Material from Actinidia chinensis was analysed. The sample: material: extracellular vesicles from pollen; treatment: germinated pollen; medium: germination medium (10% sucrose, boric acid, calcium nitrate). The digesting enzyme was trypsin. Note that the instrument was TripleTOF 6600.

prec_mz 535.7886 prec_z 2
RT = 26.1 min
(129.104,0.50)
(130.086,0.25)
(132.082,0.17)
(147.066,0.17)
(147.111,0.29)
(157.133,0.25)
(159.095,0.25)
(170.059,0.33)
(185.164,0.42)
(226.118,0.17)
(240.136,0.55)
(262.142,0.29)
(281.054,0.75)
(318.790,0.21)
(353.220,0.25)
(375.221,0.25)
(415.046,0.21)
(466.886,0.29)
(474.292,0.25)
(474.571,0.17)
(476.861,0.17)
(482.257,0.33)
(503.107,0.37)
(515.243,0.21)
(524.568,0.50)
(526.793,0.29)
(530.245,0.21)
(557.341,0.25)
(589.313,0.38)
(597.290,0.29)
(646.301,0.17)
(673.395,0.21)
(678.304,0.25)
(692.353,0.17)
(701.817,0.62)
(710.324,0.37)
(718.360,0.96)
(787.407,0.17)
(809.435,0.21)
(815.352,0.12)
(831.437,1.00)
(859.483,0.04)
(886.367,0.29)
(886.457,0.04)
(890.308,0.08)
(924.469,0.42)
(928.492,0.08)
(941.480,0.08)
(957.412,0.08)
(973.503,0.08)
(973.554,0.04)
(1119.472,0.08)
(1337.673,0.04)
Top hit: (pyro)-QKIEDVIDK
Conf.: 99%
PTMs: cyclisation to pyroglutamate on the N-terminus
Precursor error: -2.7 ppm
Intensity explained: 45%
Bonds covered: 7 of 8
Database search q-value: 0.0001
Protein match: Heat shock protein 70 family protein (CEY00_Acc32322, A0A2R6P7V0)
Organism: Actinidia chinensis
Neutral mass: 1069.563 Da
Annotated peaks: y7 = 831.44; y6 = 718.36; b2 = 240.14; y1-H2O = 129.10; b8 = 924.47; y5 = 589.31; b4 = 482.26; y1 = 147.11; y2 = 262.14; precursor-H2O++ = 526.79; b5 = 597.29; y3 = 375.22; y1-NH3 = 130.09; b3 = 353.22; y4 = 474.29; b7 = 809.44